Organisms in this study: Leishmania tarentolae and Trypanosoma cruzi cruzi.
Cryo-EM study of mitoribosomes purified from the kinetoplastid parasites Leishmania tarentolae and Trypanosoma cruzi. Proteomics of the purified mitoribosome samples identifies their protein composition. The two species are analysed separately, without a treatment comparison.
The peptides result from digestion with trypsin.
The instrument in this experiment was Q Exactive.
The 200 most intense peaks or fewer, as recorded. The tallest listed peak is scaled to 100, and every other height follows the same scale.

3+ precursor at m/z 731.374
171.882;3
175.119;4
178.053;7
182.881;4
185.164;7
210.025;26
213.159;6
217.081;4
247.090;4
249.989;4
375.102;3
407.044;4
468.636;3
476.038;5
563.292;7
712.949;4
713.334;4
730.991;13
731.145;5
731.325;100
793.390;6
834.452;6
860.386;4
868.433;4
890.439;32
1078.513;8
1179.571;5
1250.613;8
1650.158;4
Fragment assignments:
175.119	y1
563.292	y5
793.390	y7
890.439	y8
1078.513	y10
1179.571	y11
1250.613	y12
213.159	b2
185.164	a2
Plausible peptides: {"IVGTAIMNAAATSTPTEGVMTR": 0.90}
Modifications: none
Calculated monoisotopic mass: 2191.0977 Da
Explained intensity: 28%
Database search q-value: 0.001
Order not fixed by the main ion series: I1-V2, G3-A10, S13-T14, T16-E17, G18-T21